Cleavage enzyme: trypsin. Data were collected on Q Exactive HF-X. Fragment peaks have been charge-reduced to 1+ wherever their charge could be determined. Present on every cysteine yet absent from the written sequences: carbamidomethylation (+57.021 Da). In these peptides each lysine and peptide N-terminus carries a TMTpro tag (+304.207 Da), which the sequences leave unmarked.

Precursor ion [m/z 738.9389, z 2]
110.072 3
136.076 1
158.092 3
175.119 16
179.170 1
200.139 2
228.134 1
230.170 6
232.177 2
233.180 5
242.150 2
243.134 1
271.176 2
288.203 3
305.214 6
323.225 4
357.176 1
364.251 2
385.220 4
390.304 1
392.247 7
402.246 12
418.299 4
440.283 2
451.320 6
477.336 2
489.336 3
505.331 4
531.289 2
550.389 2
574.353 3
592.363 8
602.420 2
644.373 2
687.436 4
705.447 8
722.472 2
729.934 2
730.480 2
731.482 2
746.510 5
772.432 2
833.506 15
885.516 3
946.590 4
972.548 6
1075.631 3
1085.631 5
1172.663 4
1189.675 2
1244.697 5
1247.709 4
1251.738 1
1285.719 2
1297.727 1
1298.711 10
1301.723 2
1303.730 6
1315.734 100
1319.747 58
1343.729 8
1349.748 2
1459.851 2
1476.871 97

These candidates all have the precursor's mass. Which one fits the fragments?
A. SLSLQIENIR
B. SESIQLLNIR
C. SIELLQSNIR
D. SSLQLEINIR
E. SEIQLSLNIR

SLSLQIENIR, candidate A. b and y ions matched in the spectrum: 17 for A, 7 for B, 9 for C, 11 for D and 7 for E.

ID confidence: very strong, 99%
Peak assignments:
mz,ion
175.119,y1
288.203,y2
402.246,y3
531.289,y4
644.373,y5
772.432,y6
885.516,y7
972.548,y8
1085.631,y9
392.247,b1
505.331,b2
592.363,b3
705.447,b4
833.506,b5
946.590,b6
1075.631,b7
1189.675,b8
158.092,y1-NH3
271.176,y2-NH3
385.220,y3-NH3
574.353,b3-H2O
687.436,b4-H2O
364.251,a1
477.336,a2
729.934,parent-H2O^2
1476.871,parent
357.176,internal-IEN
305.214,cleaved tag